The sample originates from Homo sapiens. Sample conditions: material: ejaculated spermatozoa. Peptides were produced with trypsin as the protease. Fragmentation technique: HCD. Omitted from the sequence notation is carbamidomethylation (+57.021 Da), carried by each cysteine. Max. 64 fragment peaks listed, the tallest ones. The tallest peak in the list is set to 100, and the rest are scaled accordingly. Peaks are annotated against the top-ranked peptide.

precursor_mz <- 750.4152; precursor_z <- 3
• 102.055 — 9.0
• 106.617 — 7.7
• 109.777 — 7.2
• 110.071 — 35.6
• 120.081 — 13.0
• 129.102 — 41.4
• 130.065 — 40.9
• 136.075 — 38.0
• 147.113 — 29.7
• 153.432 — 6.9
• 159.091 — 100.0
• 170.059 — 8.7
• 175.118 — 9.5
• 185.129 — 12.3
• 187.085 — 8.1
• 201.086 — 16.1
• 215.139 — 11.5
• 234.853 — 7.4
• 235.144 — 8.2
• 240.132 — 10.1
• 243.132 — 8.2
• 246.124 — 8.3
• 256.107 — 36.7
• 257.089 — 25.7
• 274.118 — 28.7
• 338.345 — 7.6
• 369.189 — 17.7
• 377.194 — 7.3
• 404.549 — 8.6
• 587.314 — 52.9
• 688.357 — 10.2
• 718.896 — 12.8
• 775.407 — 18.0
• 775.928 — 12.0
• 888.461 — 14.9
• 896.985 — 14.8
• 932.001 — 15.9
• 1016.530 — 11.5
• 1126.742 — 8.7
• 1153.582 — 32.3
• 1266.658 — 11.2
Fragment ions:
147.113 → y1
587.314 → y5
688.357 → y6
775.407 → y7
888.461 → y8
1016.530 → y9
1153.582 → y10
1266.658 → y11
718.896 → y13^2
274.118 → b2
129.102 → y1-H2O
256.107 → b2-H2O
369.189 → b3-H2O
246.124 → a2
185.129 → int. LA
201.086 → int. AE
215.139 → int. EI-CO
243.132 → int. EI
102.055 → immonium E
110.071 → immonium H
159.091 → immonium W
Sequences that fit:
1. WSLAEIIGIIHQLSTPQSQK | 0.99
Theoretical neutral mass: 2248.2216 Da | Species: Homo sapiens | Neutral mass: 2248.224 Da | Residues the ladder does not order: W1-S2, L3-I7, G8-I9, P16-Q19